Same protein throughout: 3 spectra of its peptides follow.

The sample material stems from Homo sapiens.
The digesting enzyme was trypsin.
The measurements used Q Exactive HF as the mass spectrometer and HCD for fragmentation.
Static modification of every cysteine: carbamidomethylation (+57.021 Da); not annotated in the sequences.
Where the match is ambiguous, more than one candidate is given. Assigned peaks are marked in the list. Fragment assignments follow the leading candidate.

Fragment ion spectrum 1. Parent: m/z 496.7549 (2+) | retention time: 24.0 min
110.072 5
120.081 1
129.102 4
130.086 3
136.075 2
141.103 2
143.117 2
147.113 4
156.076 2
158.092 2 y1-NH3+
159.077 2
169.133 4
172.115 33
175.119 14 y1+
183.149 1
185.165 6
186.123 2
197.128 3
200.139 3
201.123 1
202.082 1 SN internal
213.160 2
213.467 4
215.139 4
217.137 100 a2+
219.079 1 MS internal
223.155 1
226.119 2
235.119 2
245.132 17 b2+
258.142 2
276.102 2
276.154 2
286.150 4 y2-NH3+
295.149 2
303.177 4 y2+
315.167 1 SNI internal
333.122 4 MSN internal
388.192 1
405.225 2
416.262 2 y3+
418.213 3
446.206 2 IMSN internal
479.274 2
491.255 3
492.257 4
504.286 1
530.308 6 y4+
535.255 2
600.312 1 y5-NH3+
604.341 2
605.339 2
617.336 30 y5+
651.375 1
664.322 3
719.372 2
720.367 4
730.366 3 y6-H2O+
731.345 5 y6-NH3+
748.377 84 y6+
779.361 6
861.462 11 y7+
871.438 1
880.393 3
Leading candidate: MIMSNIQR
Assignment confidence: very strong
Not ruled out: none close

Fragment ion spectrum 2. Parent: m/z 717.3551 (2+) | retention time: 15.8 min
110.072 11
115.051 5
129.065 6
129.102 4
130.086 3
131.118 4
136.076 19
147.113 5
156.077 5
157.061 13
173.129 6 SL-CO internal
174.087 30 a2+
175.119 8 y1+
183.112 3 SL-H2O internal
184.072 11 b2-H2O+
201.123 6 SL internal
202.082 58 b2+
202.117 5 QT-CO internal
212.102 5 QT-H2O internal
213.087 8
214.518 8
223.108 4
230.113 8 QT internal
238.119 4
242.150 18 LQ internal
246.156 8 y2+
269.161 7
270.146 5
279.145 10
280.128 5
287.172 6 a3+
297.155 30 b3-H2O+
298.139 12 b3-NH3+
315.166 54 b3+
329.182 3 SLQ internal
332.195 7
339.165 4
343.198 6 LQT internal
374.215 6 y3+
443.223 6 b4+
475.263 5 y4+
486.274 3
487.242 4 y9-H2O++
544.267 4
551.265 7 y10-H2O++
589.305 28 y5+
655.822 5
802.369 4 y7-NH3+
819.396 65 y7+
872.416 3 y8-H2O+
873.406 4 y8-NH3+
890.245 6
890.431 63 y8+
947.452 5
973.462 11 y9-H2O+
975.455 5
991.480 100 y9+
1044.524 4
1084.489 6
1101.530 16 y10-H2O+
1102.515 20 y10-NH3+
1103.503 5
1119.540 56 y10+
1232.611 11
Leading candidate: NSLQTATENTQAR
Assignment confidence: very strong
Not ruled out: none close

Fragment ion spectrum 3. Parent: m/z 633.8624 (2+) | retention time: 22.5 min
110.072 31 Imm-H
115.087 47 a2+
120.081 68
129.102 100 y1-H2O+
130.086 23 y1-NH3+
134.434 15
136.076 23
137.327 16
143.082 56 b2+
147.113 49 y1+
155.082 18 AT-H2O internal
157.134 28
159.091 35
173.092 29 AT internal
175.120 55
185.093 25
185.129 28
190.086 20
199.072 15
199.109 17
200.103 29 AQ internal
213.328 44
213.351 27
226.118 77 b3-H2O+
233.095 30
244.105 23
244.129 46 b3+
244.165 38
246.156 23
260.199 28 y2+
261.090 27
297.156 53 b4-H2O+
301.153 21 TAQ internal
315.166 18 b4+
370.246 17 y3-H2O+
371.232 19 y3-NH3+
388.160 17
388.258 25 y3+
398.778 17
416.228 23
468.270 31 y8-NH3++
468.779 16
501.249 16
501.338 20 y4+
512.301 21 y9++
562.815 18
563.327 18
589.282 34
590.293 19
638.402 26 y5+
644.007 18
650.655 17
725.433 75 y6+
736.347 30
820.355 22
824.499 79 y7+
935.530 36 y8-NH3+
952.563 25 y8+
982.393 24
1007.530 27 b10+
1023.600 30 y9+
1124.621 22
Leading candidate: AATAQVSHLQLK
Assignment confidence: very strong
Not ruled out: none close

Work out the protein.
FK506-binding protein 15 (FKBP15, Q5T1M5).

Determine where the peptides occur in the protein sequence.
MIMSNIQR (562-569), NSLQTATENTQAR (618-630), AATAQVSHLQLK (647-658).

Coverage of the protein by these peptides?
The peptides include 33 of the 1219 residues of the protein (3%).